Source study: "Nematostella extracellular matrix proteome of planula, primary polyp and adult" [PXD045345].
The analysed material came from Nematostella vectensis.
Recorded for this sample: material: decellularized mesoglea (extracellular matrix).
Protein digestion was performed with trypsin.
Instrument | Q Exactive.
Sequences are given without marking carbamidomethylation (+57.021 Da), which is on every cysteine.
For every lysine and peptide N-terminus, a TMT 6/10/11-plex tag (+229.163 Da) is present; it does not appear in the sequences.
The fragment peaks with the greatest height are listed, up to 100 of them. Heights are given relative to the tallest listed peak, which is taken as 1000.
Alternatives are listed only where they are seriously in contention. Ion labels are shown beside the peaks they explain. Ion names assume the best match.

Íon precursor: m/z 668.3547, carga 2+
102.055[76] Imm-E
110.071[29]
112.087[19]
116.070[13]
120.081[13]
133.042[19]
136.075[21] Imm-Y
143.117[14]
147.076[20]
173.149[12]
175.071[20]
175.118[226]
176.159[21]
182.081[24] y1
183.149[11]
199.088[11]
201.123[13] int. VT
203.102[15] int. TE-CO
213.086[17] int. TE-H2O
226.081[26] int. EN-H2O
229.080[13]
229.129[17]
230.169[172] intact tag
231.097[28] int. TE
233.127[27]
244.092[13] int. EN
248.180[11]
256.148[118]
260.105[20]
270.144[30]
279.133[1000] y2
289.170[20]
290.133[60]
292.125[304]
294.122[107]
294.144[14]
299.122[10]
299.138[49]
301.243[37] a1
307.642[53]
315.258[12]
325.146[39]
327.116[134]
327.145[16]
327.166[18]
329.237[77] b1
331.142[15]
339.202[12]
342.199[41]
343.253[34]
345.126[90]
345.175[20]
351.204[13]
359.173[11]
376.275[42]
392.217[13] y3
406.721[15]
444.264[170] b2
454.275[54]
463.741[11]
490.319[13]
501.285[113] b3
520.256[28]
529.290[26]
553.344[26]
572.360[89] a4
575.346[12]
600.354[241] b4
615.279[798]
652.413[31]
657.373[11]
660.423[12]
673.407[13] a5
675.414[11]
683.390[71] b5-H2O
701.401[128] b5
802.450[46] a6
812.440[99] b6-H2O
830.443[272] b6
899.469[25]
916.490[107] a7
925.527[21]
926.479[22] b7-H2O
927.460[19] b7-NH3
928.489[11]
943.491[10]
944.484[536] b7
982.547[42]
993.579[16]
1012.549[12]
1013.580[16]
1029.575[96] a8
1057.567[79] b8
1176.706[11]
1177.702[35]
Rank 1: VDGVTENLPY
Estimated probability: 99%
Molecular formula: C57[13C]4H95N12[15N]O20 | Explained intensity: 55% | Cleavages seen: 9 of 9 | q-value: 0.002 | Protein match: Uncharacterized protein (NEMVEDRAFT_v1g203270, A7RWN6) | Position in protein: 559-568 | Protein's organism: Nematostella vectensis | Precursor neutral mass: 1334.695 Da | Peptide ends: one end was not made by the enzyme | Stretches of unproven order: none